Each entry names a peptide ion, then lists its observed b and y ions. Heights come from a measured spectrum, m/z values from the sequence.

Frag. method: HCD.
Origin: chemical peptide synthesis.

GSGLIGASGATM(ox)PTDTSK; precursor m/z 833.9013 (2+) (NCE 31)
145.0608 13 b2+
147.1128 39 y1+
202.0822 79 b3+
234.1448 84 y2+
315.1663 860 b4+
335.1925 94 y3+
428.2504 162 b5+
450.2195 75 y4+
485.2718 35 b6+
551.2672 36 y5+
556.3090 58 b7+
591.7690 16 y12++
620.2797 27 y13++
643.3409 50 b8+
648.3199 796 y6+
676.8218 79 y14++
771.3995 19 b10+
795.3553 128 y7+
872.4472 16 b11+
896.4030 175 y8+
967.4401 88 y9+
1019.4826 31 b12+
1024.4615 311 y10+
1111.4935 472 y11+
1182.5306 205 y12+
1239.5521 999 y13+
1352.6362 201 y14+

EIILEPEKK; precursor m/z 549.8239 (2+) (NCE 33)
147.1128 356 y1+
243.1339 788 b2+
275.2078 364 y2+
356.2180 237 b3+
372.2185 81 y6++
404.2504 56 y3+
428.7606 299 y7++
469.3021 52 b4+
501.3031 999 y4+
630.3457 535 y5+
743.4298 905 y6+
856.5139 782 y7+

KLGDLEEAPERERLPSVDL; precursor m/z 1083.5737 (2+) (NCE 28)
414.2347 24 b4+
530.2820 18 y5+
691.3754 34 y12++
755.8966 39 y13++
762.3943 36 b13++
785.4039 74 b7+
799.4672 35 y7+
818.9363 42 b14++
820.4179 32 y14++
876.9600 486 y15++
934.4734 25 y16++
960.5129 42 b17++
962.9842 51 y17++
1018.0264 999 b18++
1019.5262 70 y18++
1367.6802 21 b12+

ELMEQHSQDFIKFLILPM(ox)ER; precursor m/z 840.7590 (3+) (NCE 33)
175.1190 999 y1+
243.1339 435 b2+
548.2497 666 y4+
581.8363 158 y9++
661.3338 677 y5+
774.4178 735 y6+
817.3876 173 b13++
887.5019 515 y7+
945.5007 236 y15++
1009.5300 581 y16++
1034.5703 659 y8+
1098.4520 213 b9+
1139.5715 256 y18++
1162.6653 303 y9+
1173.5791 172 b19++
1245.5205 520 b10+
1358.6045 368 b11+

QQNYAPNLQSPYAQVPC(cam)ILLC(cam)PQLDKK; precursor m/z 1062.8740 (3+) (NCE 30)
147.1128 38 y1+
257.1244 200 b2+
275.2078 195 y2+
371.1674 390 b3+
390.2347 90 y3+
444.7340 11 y7++
503.3188 85 y4+
534.2307 114 b4+
605.2678 242 b5+
614.3601 34 y10++
631.3774 22 y5+
694.3754 40 y11++
702.3206 13 b6+
728.4301 771 y6+
742.9018 272 y12++
792.4360 34 y13++
816.3635 47 b7+
888.4608 493 y7+
891.9839 22 y15++
929.4476 60 b8+
1001.5448 292 y8+
1022.0419 51 y17++
1057.5061 70 b9+
1065.5580 41 y18++
1114.6289 268 y9+
1144.5382 76 b10+
1227.7130 107 y10+
1291.6771 112 y22++
1327.1957 19 y23++
1387.7437 65 y11+
1475.6914 17 b13+
1484.7964 999 y12+
1583.8647 92 y13+
1711.9233 33 y14+
1782.9604 24 y15+

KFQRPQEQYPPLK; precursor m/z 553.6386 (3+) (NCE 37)
147.1128 633 y1+
260.1969 126 y2+
276.1707 38 b2+
357.2496 348 y3+
393.2245 32 b6++
404.2292 24 b3+
454.3024 999 y4+
521.7751 784 b8++
560.3303 45 b4+
603.3067 836 b9++
617.3657 80 y5+
628.3433 58 y10++
651.8331 165 b10++
692.3726 267 y11++
700.3595 56 b11++
765.9068 548 y12++
874.4669 28 y7+
1042.5428 109 b8+
1099.5782 76 y9+
1205.6062 131 b9+

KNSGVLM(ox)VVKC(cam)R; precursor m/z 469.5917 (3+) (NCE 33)
175.1190 999 y1+
232.1259 81 y3++
243.1452 72 b2+
281.6601 130 y4++
300.1792 40 b6++
330.1772 92 b3+
331.1943 84 y5++
335.1496 294 y2+
373.6969 89 b7++
404.7120 163 y6++
461.2541 276 y7++
463.2446 749 y3+
486.2671 265 b5+
510.7883 51 y8++
539.2990 183 y9++
562.3130 817 y4+
582.8150 423 y10++
599.3511 412 b6+
639.8365 394 y11++
661.3814 554 y5+
746.3865 149 b7+
808.4168 188 y6+
845.4550 44 b8+
921.5009 158 y7+

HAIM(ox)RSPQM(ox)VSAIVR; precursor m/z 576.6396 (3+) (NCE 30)
175.1190 290 y1+
209.1033 999 b2+
322.1874 91 b3+
356.6816 28 b6++
458.3085 43 y4+
469.2373 113 b8++
508.7815 27 y9++
542.7549 124 b9++
545.3406 175 y5+
592.2892 29 b10++
630.3481 105 y11++
644.4090 92 y6+
671.3237 99 b12++
703.8658 183 y12++
727.8658 86 b13++
760.4078 900 y13++
791.4444 48 y7+
795.9263 724 y14++
1016.5557 28 y9+

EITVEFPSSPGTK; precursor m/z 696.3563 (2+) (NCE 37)
147.1128 27 y1+
243.1339 198 b2+
248.1605 68 y2+
305.1819 61 y3+
337.1794 74 y7++
344.1816 117 b3+
402.2347 999 y4+
410.7136 8 y8++
443.2500 13 b4+
489.2667 197 y5+
572.2926 12 b5+
576.2988 96 y6+
673.3515 818 y7+
820.4199 358 y8+
949.4625 247 y9+
1048.5310 79 y10+
1149.5786 93 y11+

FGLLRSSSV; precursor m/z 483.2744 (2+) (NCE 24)
118.0863 209 y1+
205.0972 452 b2+
205.1183 294 y2+
292.1503 26 y3+
318.1812 312 b3+
324.6874 8 y6++
337.7029 12 b6++
379.1823 41 y4+
381.2294 213 y7++
409.7402 26 y8++
424.7349 144 b8++
431.2653 39 b4+
535.2834 431 y5+
587.3664 149 b5+
648.3675 931 y6+
674.3984 67 b6+
761.4304 951 b7+
761.4516 951 y7+
818.4730 999 y8+
848.4625 433 b8+

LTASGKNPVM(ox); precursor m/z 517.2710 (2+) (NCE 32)
166.0532 910 y1+
215.1390 617 b2+
265.1216 105 y2+
362.1744 945 y3+
373.2082 28 b4+
374.6866 22 y7++
385.2138 27 b8++
476.2173 361 y4+
558.3246 59 b6+
604.3123 80 y5+
661.3338 368 y6+
672.3675 315 b7+
748.3658 813 y7+
819.4029 999 y8+
868.4887 95 b9+
920.4506 237 y9+

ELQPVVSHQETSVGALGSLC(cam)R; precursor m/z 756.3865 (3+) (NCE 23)
175.1190 19 y1+
243.1339 56 b2+
335.1496 37 y2+
371.1925 168 b3+
417.2185 22 y8++
448.2337 26 y3+
466.7527 37 y9++
535.2657 84 y4+
592.2872 545 y5+
624.8146 21 b11++
625.3139 17 y12++
668.3306 51 b12++
705.3712 138 y6+
717.8648 44 b13++
746.3755 91 b14++
757.8726 20 y14++
776.4083 84 y7+
781.8941 136 b15++
801.3887 82 y15++
833.4298 392 y8+
838.4361 78 b16++
850.9229 61 y16++
932.4982 47 y9+
948.9835 999 y18++
1013.0128 58 y19++
1019.5302 43 y10+
1120.5779 21 y11+